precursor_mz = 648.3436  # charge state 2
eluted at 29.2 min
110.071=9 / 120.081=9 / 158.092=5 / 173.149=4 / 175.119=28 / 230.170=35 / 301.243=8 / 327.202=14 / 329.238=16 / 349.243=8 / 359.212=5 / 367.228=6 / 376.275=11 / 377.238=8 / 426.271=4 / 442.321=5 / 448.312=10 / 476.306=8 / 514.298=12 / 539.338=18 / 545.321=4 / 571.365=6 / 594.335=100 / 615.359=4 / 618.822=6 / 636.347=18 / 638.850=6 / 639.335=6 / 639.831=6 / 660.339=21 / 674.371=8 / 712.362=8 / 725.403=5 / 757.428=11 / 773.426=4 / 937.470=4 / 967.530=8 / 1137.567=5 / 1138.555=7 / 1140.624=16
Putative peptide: (tmt)-ESVDISFNR (confident, 99%)
Modifications: a TMT 6/10/11-plex tag on the N-terminus
Error: +0.5 ppm
Matched intensity: 30%
Backbone bonds with an ion: 4 of 8
Explained peaks: 120.081: immonium F | 158.092: y1-NH3 | 175.119: y1 | 230.170: whole tag | 359.212: b1 | 636.347: y5 | 639.335: prec-H2O 2+ | 639.831: prec-NH3 2+ | 660.339: b4 | 773.426: b5 | 937.470: y8

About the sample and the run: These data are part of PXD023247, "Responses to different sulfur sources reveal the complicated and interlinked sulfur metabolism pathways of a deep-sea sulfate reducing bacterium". The sample was taken from Oceanidesulfovibrio marinus. Sample conditions: run type: fraction series; strain: CS1; material: cells. Proteolysis: trypsin. MS/MS on Q Exactive Plus, fragmentation by HCD.